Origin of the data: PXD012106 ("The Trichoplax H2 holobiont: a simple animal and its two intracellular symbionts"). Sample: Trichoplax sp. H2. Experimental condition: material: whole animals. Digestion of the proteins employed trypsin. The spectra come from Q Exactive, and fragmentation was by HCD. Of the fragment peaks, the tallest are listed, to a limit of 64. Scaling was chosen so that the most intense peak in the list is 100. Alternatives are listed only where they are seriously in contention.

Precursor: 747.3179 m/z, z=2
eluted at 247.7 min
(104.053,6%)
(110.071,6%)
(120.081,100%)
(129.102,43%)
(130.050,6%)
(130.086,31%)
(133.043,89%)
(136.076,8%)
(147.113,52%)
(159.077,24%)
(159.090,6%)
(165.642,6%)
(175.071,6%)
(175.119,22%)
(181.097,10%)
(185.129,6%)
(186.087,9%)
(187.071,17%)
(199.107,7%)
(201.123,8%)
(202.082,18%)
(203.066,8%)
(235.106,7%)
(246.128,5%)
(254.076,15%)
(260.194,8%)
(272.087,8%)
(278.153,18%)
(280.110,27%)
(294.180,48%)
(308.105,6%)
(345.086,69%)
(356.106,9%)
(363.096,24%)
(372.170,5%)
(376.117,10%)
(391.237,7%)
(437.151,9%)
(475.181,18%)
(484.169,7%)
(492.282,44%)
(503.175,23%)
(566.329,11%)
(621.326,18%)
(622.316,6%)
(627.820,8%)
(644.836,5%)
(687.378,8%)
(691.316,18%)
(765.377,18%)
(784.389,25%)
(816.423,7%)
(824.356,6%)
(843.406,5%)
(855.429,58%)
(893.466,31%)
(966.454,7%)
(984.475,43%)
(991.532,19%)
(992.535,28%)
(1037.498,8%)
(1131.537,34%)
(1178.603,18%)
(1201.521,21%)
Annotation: y1 (147.113), y2 (278.153), y3 (391.237), y5 (621.326), y6 (784.389), y7 (855.429), y8 (984.475), y9 (1131.537), b2 (203.066), b3 (363.096), y1-H2O (129.102), y1-NH3 (130.086), y8-H2O (966.454), b3-H2O (345.086), a2 (175.071), internal AY (235.106), internal C[Carbamidomethyl]F-CO (280.110), internal C[Carbamidomethyl]F (308.105), internal C[Carbamidomethyl]FE (437.151), imm M (104.053), imm F (120.081), imm C(cam) (133.043), imm Y (136.076)
Likeliest peptide: DSC[Carbamidomethyl]FEAYTELMK, probability 99%
Elemental formula: C64H96N14O23S2; Calculated monoisotopic mass: 1492.6214 Da; Intensity explained: 55%; Source protein: Choline/carnitine acyltransferase domain-containing protein (TRIADDRAFT_21352, B3RPE6); Neutral mass: 1492.621 Da